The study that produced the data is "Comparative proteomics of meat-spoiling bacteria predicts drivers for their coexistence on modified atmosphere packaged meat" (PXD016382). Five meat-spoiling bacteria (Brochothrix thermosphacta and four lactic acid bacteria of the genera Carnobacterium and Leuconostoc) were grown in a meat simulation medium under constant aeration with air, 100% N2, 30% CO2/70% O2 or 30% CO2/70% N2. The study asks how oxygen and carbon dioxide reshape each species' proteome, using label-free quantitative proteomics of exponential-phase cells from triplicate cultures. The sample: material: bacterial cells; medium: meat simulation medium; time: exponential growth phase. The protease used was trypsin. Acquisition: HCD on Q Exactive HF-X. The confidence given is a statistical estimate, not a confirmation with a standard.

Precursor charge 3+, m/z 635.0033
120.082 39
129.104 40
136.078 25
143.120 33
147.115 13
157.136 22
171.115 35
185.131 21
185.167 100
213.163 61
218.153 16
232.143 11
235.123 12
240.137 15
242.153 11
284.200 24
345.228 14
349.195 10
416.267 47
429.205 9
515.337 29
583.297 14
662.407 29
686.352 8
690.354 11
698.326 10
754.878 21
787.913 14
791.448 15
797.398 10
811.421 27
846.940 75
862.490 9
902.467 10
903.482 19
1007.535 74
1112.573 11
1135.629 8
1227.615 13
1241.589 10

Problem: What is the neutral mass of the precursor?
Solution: Computed: 1901.988 Da. Method: (m/z − 1.00728) × 3.

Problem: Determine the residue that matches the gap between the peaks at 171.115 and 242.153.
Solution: The gap is 71.038, which matches alanine (A), residue mass 71.037.

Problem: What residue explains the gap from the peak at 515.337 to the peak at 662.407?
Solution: A gap of 147.070 fits phenylalanine (F), residue mass 147.068.

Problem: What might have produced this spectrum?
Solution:
1. VAASPHLN[Deamidated]SYAEFVALGR [0.98]

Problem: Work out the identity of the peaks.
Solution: {"Imm-F": 120.082, "Imm-Y": 136.078, "a_2": 143.120, "int AL-CO": 157.136, "b_2": 171.115, "int AL": 185.131, "y_2": 232.143, "int PH": 235.123, "b_3": 242.153, "int VAL": 284.200, "y_3": 345.228, "y_4": 416.267, "y_5": 515.337, "y_6": 662.407, "y_14++": 787.913, "y_7": 791.448, "y_8": 862.490, "y_17++": 902.467, "y_9-H2O": 1007.535, "y_11": 1227.615, "b_12": 1241.589}

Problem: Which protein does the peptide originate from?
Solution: NADP-dependent oxidoreductase (KII88_08345, A0AB35G199, Leuconostoc gelidum), residues 86 to 103; number of other genes with the same peptide: 2.